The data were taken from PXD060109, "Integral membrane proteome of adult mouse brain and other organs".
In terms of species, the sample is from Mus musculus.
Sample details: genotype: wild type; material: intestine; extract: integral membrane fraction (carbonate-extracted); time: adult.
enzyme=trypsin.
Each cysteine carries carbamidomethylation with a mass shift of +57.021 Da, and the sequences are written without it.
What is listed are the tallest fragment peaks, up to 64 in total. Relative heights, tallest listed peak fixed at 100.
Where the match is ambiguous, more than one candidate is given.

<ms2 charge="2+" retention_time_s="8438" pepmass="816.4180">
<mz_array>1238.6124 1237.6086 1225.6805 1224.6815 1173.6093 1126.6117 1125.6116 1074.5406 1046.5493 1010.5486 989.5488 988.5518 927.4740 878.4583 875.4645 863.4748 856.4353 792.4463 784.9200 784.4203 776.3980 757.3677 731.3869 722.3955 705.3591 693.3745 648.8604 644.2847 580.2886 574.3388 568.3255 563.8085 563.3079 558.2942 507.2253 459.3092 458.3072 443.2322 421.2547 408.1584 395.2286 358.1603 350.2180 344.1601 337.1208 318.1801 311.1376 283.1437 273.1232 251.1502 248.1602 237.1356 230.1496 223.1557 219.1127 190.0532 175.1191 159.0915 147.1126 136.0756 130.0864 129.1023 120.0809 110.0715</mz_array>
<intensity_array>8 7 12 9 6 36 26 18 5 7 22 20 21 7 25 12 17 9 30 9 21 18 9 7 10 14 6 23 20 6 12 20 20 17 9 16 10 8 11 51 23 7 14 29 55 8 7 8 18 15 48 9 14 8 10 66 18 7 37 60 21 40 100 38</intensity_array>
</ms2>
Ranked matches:
1. (+42.01)-M(+15.99)FAVHLVAFYFTK (99%)
Modified residues: acetylation on the N-terminus and oxidation on M1 | Calculated mass: 1630.8218 Da | Precursor error: -0.2 ppm | Protein: Hexokinase HKDC1 (Hkdc1, Q91W97) | Residues: 1-13 | Species: Mus musculus | Neutral mass: 1630.821 Da | Residues whose order the peaks leave open: none
Matched peaks:
Imm-F: 120.0809
b1: 190.0532
Imm-Y: 136.0756
b2: 337.1208
b3: 408.1584
y2: 248.1602
y1-H2O: 129.1023
Imm-H: 110.0715
y1: 147.1126
y9 iso1: 1126.6117
b3-CH4SO: 344.1601
y9: 1125.6116
y7: 875.4645
y3: 395.2286
b5: 644.2847
y8 iso1: 989.5488
y1-NH3: 130.0864
b8: 927.4740
y6: 776.3980
y8: 988.5518
y9^2 iso1: 563.8085
b5-CH4SO: 580.2886
y9^2: 563.3079
b6: 757.3677
b2-CH4SO: 273.1232
b9: 1074.5406
b7: 856.4353
y4: 558.2942
int HL: 251.1502
int VHL: 350.2180
y2-H2O: 230.1496
b6-CH4SO: 693.3745
b8-CH4SO: 863.4748
y10 iso1: 1225.6805
int AVHL: 421.2547
y5: 705.3591
int FA: 219.1127
precursor-CH4SO^2: 784.4203
y10: 1224.6815
int VH: 237.1356
b4: 507.2253
b10 iso1: 1238.6124
int HL-CO: 223.1557
int FAV: 318.1801
int FY-CO: 283.1437
b9-CH4SO: 1010.5486
b10: 1237.6086
int FY: 311.1376
b10-CH4SO: 1173.6093
a9: 1046.5493